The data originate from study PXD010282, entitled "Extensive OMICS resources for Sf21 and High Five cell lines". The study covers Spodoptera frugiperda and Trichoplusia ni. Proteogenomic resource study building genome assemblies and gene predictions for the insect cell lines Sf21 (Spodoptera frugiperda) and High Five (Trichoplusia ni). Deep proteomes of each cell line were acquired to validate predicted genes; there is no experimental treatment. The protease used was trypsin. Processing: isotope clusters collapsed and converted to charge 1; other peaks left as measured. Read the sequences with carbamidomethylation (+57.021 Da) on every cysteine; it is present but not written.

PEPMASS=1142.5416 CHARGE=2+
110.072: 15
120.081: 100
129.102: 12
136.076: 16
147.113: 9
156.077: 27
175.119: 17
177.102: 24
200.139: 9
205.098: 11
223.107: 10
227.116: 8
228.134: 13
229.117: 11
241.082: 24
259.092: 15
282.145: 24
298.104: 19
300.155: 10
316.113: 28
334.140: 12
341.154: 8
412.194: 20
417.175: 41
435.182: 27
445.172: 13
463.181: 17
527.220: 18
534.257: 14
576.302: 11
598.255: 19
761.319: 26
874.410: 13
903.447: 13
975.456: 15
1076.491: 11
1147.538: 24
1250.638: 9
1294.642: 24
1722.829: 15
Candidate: EEGFVPTTYIATTLYADANAH
Certainty: very high
Modifications: none | Theoretical neutral mass: 2283.0695 Da | Explained intensity: 72% | Cleavages seen: 15 of 20 | Measured neutral mass: 2283.069 Da
Fragment matches:
110.07: immonium H
120.08: immonium F
136.08: immonium Y
156.08: y1+
177.10: int(GF-CO)
205.10: int(GF)
227.12: y2+
241.08: b2-H2O+
259.09: b2+
282.15: int(PTT-H2O)
298.10: b3-H2O+
300.16: int(PTT)
316.11: b3+
334.14: int(EGF)
341.15: y3+
412.19: y4+
445.17: b4-H2O+
463.18: b4+
527.22: y5+
576.30: int(PTTYI)
598.26: y6+
761.32: y7+
874.41: y8+
975.46: y9+
1076.49: y10+
1147.54: y11+
1722.83: y16+